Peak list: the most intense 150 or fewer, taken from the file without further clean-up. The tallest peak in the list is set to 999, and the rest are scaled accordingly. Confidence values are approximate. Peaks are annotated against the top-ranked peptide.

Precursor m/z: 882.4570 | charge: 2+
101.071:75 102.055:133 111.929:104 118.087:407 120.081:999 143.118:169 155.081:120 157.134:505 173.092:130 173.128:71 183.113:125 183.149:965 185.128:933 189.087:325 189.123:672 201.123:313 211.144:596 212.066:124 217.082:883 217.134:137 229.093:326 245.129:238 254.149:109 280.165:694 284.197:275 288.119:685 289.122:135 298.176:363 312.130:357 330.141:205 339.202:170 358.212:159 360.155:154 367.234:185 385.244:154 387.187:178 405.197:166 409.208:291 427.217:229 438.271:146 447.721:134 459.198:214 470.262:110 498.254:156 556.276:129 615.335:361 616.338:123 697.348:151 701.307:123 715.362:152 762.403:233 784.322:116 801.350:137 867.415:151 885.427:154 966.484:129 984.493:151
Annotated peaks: y1 118.09 | y2 189.12 | y4 405.20 | y6 615.34 | y7 762.40 | b2 185.13 | b3 284.20 | b4 385.24 | b8 715.36 | y4-H2O 387.19 | b4-H2O 367.23 | b5-H2O 438.27 | b8-H2O 697.35 | b10-H2O 885.43 | b11-H2O 984.49 | a2 157.13 | int. PIS-H2O 280.17 | int. TAD 288.12 | int. PIS 298.18 | int. FPI 358.21 | int. PISE 427.22 | int. PISEA 498.25 | imm E 102.06 | imm F 120.08 | int. TAD isotope 289.12 | y6 isotope 616.34
Candidate peptides:
* ALVTADGSSTVFPISEAV | 99%
Explained intensity: 54%
Bond coverage: 9 of 17
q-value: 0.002
Protein: Protein SphX (sphX, P39665)
Protein positions: 35-52
Protein's organism: Synechococcus elongatus
Precursor neutral mass: 1762.899 Da
Peptide ends: one end was not made by the enzyme

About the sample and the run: Species sampled: Synechococcus elongatus PCC 7942 = FACHB-805. Recorded for this sample: strain: PCC 7942; material: isolated thylakoid membranes; genotype: wild type; medium: BG11; treatment: growth light (40 µmol photons m-2 s-1); time: 14 days. Digested with trypsin. Acquisition was done on Q Exactive.